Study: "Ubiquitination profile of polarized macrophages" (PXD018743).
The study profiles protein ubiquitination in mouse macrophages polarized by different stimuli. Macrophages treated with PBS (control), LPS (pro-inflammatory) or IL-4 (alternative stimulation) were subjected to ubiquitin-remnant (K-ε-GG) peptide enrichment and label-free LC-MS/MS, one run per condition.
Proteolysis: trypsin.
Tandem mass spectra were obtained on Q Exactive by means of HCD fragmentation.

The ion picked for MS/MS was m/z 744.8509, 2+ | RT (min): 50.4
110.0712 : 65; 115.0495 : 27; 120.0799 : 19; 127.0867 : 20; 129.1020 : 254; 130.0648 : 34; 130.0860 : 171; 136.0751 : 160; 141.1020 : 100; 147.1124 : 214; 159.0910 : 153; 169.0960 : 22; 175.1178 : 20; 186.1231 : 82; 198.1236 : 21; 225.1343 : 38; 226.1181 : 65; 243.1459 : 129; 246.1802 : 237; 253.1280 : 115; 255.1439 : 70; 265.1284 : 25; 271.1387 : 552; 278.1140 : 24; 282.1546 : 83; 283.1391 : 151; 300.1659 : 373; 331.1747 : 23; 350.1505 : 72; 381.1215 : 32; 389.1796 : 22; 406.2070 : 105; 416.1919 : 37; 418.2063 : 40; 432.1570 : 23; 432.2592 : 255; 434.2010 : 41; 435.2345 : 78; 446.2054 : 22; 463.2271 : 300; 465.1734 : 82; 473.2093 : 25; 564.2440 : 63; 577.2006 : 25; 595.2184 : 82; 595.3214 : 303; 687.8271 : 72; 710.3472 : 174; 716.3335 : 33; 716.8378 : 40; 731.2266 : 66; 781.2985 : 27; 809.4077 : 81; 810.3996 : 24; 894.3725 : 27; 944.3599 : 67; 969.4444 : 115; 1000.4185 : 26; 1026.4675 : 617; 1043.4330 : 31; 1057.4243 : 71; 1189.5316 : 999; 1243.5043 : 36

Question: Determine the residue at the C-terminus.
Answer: Lysine, i.e. K.

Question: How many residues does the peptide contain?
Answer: Number of residues: 11.

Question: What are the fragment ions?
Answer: 147.1124 [y1+], 246.1802 [y2+], 432.2592 [y3+], 595.3214 [y4+], 710.3472 [y5+], 809.4077 [y6+], 969.4444 [y7+], 1026.4675 [y8+], 1189.5316 [y9+], 716.3335 [y10++], 300.1659 [b2+], 463.2271 [b3+], 894.3725 [b7+], 1057.4243 [b8+], 1243.5043 [b9+], 129.1020 [y1-H2O+], 130.0860 [y1-NH3+], 282.1546 [b2-H2O+], 283.1391 [b2-NH3+], 446.2054 [b3-NH3+], 435.2345 [a3+], 350.1505 [internal YW], 381.1215 [internal YGC[+57.0215]], 406.2070 [internal K[+114.0429]Y], 465.1734 [internal DYW], 564.2440 [internal VDYW], 136.0751 [immonium Y], 159.0910 [immonium W], 716.8378 [y10++ M+1]

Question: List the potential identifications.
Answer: GK[+114.0429]YGC[+57.0215]VDYWVK
Posterior probability: 99%

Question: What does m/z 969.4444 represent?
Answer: Peak m/z 969.4444 -> y7+: the last 7 residues (CVDYWVK), charge 1+.

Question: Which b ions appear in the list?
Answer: b2, b3, b7, b8 and b9.

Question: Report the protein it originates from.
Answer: Thioredoxin-interacting protein (Txnip, Q8BG60), residues 117 to 127.